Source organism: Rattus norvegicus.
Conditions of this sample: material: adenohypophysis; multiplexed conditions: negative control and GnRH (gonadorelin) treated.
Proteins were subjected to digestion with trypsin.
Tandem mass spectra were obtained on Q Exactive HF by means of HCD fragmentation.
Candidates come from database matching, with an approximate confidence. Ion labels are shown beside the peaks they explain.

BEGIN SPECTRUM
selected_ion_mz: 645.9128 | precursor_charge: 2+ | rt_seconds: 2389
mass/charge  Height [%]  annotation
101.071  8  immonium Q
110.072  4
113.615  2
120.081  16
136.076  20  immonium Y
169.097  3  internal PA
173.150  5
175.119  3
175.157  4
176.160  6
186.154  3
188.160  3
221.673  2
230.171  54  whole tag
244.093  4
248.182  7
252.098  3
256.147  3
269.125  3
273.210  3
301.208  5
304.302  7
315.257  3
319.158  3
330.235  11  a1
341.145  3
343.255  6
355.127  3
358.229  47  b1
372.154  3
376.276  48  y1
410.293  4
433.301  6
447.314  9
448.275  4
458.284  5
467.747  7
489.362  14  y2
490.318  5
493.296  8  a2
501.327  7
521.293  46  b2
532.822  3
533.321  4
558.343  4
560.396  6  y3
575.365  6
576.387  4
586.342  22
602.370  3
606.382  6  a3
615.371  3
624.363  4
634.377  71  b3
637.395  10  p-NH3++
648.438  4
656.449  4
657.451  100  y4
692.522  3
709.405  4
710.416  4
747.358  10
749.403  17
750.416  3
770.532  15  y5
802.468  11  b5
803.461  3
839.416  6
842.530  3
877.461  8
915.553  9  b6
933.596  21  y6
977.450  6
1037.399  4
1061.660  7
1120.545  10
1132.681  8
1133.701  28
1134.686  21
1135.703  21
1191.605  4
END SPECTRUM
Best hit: (tmt)-QYLPAIK(tmt)
How sure: 0.99
Calculated mass: 1289.8113 Da
Share of listed intensity explained: 57%
Backbone bonds with an ion: 6 of 6
Organism: Rattus norvegicus
Measured neutral mass: 1289.811 Da